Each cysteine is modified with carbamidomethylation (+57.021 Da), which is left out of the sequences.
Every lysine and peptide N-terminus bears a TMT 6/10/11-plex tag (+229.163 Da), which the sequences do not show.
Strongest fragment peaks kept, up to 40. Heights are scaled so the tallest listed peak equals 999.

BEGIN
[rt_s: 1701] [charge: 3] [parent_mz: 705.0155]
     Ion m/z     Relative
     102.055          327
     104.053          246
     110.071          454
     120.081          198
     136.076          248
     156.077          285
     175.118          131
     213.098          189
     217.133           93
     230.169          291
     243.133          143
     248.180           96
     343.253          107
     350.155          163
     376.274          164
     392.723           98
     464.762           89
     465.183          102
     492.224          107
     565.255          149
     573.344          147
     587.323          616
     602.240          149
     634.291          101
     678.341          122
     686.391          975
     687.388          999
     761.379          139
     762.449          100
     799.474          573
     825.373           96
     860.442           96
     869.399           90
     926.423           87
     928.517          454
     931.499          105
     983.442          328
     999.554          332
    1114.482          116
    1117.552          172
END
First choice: LEDVLEAMGGGPLHDHGH (99%)
Chemical formula: C88[13C]4H142N25[15N]O29S
Monoisotopic mass: 2112.0261 Da
Precursor error: -0.7 ppm
Intensity explained: 65%
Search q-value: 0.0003
Observed mass: 2112.025 Da
Peak annotations: 102.055 = imm E, 104.053 = imm M, 110.071 = imm H, 156.077 = y1, 213.098 = y2, 230.169 = intact tag, 243.133 = internal LE, 343.253 = b1, 350.155 = y3, 465.183 = y4, 492.224 = y10^2, 587.323 = b3, 602.240 = y5, 686.391 = b4, 799.474 = b5, 869.399 = y8, 926.423 = y9, 928.517 = b6, 983.442 = y10, 999.554 = b7, 1114.482 = y11

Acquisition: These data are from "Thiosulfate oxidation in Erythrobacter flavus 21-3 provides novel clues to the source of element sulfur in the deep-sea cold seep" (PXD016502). Organism: Qipengyuania flava. Experimental condition: strain: 21-3; genome: CP032228; material: cells; genotype: wild type; medium: 2216E marine broth in artificial seawater. For digestion, trypsin was used. Fragmentation: HCD; instrument: Q Exactive Plus.